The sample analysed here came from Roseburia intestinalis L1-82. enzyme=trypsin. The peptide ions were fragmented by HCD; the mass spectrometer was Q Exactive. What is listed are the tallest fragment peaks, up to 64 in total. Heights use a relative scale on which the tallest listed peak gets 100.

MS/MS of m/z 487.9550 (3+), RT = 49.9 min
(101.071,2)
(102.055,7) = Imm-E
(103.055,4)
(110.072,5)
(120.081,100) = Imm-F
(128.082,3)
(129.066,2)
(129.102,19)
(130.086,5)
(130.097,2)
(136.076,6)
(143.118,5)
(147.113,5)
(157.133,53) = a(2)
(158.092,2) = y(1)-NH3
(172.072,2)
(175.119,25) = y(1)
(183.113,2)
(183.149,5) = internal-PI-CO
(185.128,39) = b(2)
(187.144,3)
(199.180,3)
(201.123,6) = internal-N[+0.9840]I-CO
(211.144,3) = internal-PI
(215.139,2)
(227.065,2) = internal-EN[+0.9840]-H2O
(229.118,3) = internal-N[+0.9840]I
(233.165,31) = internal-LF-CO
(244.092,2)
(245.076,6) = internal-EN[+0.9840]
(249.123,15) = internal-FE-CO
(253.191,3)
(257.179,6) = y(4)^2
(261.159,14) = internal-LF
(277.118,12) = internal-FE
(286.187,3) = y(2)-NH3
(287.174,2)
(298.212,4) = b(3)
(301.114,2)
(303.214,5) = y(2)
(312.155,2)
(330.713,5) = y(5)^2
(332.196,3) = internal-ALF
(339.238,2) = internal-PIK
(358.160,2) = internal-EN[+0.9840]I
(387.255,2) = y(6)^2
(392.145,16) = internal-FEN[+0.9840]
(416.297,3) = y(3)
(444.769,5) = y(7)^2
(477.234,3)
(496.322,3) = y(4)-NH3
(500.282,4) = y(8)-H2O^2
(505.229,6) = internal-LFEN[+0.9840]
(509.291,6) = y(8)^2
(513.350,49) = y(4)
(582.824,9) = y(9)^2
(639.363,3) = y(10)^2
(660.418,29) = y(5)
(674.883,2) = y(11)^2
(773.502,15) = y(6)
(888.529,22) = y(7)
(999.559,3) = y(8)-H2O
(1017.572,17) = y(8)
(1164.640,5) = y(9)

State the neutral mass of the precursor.
1460.843 Da, i.e. (m/z − 1.00728) × 3.

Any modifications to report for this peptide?
Yes. Modification list: deamidation on N6.

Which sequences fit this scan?
#1 LALFEN[+0.9840]IFPIKR 0.99